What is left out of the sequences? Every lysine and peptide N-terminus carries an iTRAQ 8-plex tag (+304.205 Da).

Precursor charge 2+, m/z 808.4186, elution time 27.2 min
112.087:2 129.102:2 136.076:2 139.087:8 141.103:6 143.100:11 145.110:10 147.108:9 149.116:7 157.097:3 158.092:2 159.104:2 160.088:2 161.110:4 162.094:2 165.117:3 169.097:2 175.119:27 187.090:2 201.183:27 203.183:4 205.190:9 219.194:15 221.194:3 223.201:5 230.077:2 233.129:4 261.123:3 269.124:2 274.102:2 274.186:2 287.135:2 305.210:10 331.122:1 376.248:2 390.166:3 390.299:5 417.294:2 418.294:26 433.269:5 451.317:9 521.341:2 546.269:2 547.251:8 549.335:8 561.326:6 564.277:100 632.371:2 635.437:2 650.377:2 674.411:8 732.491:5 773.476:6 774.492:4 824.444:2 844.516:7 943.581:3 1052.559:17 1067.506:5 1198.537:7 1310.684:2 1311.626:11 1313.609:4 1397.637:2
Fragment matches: 175.119 -> y1 | 564.277 -> y4 | 1067.506 -> y9 | 1198.537 -> y10 | 418.294 -> b1 | 549.335 -> b2 | 650.377 -> b3 | 824.444 -> b5 | 1052.559 -> b7 | 158.092 -> y1-17 | 287.135 -> y2-17 | 546.269 -> y4-18 | 547.251 -> y4-17 | 632.371 -> b3-18 | 390.299 -> a1 | 521.341 -> a2 | 233.129 -> internal PY-28 | 261.123 -> internal PY | 390.166 -> internal PYE | 112.087 -> imm R-17 | 136.076 -> imm Y | 305.210 -> tag ion
What it could be:
#1 LMTSSLDPYER | 99%
Intensity explained: 52%; Bonds covered: 6 of 10; Protein's organism: Acanthochromis polyacanthus; Observed mass: 1614.823 Da

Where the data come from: Taxonomy: Acanthochromis polyacanthus. Sample details: material: whole brain; time: juvenile, 5 weeks old; extract: protein, tryptic peptides, SCX fractionated; mixed channels: control and elevated CO2 (short-term, long-term, inter-generational) for sensitive and tolerant parental phenotypes. Digestion was done with trypsin. Instrument = Q Exactive HF.